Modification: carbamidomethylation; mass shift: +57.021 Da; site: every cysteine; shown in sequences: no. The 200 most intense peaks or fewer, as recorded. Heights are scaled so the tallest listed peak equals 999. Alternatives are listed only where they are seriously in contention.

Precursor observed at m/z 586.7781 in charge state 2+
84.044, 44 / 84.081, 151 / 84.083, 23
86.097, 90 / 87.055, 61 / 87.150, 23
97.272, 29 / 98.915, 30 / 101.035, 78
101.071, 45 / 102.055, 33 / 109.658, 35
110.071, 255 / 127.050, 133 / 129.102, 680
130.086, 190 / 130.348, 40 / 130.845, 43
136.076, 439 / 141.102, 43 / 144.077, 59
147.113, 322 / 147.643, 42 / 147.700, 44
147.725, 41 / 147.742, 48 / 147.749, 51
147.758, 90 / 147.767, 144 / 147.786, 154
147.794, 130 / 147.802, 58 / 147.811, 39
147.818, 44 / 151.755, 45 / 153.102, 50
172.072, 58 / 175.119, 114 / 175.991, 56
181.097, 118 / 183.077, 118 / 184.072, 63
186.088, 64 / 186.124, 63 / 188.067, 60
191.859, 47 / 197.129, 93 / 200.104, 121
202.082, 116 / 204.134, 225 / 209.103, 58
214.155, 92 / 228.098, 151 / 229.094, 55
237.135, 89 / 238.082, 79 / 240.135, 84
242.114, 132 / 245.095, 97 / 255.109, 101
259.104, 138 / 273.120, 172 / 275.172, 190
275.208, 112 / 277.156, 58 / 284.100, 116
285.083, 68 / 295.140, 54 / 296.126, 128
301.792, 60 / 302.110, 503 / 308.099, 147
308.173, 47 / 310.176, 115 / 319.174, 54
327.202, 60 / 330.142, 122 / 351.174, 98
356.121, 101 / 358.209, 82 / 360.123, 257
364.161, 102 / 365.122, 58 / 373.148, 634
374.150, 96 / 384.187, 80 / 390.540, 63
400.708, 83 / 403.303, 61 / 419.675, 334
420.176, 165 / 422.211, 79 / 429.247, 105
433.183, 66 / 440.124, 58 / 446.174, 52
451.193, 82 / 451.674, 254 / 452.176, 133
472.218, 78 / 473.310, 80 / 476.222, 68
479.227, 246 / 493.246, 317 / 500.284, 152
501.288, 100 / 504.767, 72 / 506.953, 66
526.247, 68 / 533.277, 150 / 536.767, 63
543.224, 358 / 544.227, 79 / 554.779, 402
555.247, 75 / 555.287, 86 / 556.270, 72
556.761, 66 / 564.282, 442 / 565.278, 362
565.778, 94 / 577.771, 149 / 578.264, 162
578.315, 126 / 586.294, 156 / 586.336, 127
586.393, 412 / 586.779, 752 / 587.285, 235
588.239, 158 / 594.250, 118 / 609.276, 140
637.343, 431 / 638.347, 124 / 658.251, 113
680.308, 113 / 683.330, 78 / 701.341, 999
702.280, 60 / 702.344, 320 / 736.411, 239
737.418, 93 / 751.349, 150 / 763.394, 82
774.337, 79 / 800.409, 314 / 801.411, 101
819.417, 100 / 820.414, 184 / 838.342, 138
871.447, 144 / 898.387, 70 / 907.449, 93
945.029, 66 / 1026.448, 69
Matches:
1) [+42.0106]-GSN[+0.9840]AVHAAM[+15.9949]AGK	fairly high
Modifications: acetylation on the N-terminus, deamidation on N3 and oxidation on M9
Molecular formula: C47H77N15O18S
Precursor error: +10.6 ppm
Bonds covered: 9 of 11
Observed mass: 1171.542 Da
Stretches of unproven order: G1-N3
Fragment annotation:
m/z 701.341: y7
m/z 586.779: p 2+
m/z 129.102: y1-H2O
m/z 373.148: b4
m/z 564.282: y6
m/z 637.343: y7-CH4SO
m/z 554.779: p-CH4SO 2+
m/z 147.113: y1
m/z 702.344: y7 isotope
m/z 493.246: y5
m/z 800.409: y8
m/z 110.071: imm. H
m/z 736.411: y8-CH4SO
m/z 587.285: p 2+ isotope
m/z 204.134: y2
m/z 275.172: y3
m/z 130.086: y1-NH3
m/z 578.264: p-NH3 2+
m/z 500.284: y6-CH4SO
m/z 84.081: imm. K-NH3
m/z 751.349: b8
m/z 577.771: p-H2O 2+
m/z 871.447: y9
m/z 609.276: b6
m/z 296.126: b6-H2O 2+
m/z 638.347: y7-CH4SO isotope
m/z 680.308: b7
m/z 429.247: y5-CH4SO
m/z 801.411: y8 isotope
m/z 356.121: b4-NH3
m/z 501.288: y6-CH4SO isotope
m/z 351.174: y7 2+
m/z 374.150: b4 isotope
m/z 737.418: y8-CH4SO isotope
m/z 555.287: p-CH4SO 2+ isotope
m/z 400.708: y8 2+
m/z 358.209: y4-CH4SO
m/z 422.211: y4
m/z 472.218: b5
m/z 898.387: b9
m/z 1026.448: b11
m/z 476.222: y5-NH3
m/z 186.124: y2-H2O
m/z 319.174: y7-CH4SO 2+
m/z 308.173: int. AVH

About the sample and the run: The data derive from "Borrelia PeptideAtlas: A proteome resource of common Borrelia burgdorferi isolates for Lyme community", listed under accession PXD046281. Origin (species): Borreliella burgdorferi. Conditions of this sample: run type: fraction series; strain: B31-5A4; extract: total proteome, high pH reversed-phase fractionation; fraction: fraction 14.